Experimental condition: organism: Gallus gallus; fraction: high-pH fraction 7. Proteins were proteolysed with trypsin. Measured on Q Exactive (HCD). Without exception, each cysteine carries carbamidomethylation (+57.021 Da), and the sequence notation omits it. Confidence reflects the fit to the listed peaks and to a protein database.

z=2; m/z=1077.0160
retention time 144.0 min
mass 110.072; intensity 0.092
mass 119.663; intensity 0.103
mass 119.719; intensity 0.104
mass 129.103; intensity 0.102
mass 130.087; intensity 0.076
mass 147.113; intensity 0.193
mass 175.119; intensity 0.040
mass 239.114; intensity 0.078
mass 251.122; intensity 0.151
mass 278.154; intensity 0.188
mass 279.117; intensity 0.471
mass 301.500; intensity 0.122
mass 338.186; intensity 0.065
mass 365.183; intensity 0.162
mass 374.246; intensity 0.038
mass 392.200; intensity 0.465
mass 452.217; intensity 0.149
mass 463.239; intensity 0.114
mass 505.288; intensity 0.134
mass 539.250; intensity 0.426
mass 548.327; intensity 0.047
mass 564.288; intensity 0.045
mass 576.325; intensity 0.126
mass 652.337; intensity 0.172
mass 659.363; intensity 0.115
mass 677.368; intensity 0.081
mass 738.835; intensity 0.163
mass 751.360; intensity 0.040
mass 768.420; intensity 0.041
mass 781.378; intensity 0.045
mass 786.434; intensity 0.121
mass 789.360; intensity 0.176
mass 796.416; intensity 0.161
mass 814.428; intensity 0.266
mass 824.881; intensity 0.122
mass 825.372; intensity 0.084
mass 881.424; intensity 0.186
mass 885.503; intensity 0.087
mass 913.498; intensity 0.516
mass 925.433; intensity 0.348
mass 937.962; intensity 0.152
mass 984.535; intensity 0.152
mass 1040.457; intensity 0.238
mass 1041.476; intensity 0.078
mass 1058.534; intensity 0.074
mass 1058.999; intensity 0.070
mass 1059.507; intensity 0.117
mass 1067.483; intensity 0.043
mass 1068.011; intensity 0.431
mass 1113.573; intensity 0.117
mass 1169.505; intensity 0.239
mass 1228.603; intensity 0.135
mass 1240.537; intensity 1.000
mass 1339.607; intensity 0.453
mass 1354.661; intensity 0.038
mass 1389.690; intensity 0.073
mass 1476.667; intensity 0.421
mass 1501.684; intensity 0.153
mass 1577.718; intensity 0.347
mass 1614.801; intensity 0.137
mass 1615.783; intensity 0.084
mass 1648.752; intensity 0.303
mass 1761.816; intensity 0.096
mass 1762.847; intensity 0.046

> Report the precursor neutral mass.
It comes to 2152.017 Da, via (m/z − 1.00728) × 2.

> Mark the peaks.
y_1 +K = 147.11, y_2 +M = 278.15, y_3 +S = 365.18, y_4 +S = 452.22, y_5 +S = 539.25, y_6 +I = 652.34, y_7 +E = 781.38, y_9 +GS = 925.43, y_10 +D = 1040.46, y_11 +E = 1169.51, y_12 +A = 1240.54, y_13 +V = 1339.61, y_14 +H = 1476.67, y_14^2 = 738.84, y_15 +T = 1577.72, y_15^2 = 789.36, y_16 +A = 1648.75, y_16^2 = 824.88, y_17 +L = 1761.82, y_17^2 = 881.42, y_18^2 +L = 937.96, b_2 +MF = 279.12, b_3 +L = 392.20, b_4 +L = 505.29, b_5 +A = 576.33, b_6 +T = 677.37, b_7 +H = 814.43, b_8 +V = 913.50, b_9 +A = 984.54, b_10 +E = 1113.57, b_11 +D = 1228.60, b_14 +GSE = 1501.68, b_14^2 = 751.36, b_15 +I = 1614.80, y_1-H2O = 129.10, y_1-NH3 = 130.09, b_6-H2O = 659.36, b_7-H2O = 796.42, b_13-H2O = 1354.66, a_2 = 251.12, a_5 = 548.33, a_7 = 786.43, a_8 = 885.50, parent-H2O^2 = 1068.01, int TH = 239.11, int FLL = 374.25, H immonium = 110.07

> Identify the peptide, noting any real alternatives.
MFLLATHVAEDGSEISSSMK - high

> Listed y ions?
y1, y2, y3, y4, y5, y6, y7, y9, y10, y11, y12, y13, y14, y15, y16, y17 and y18.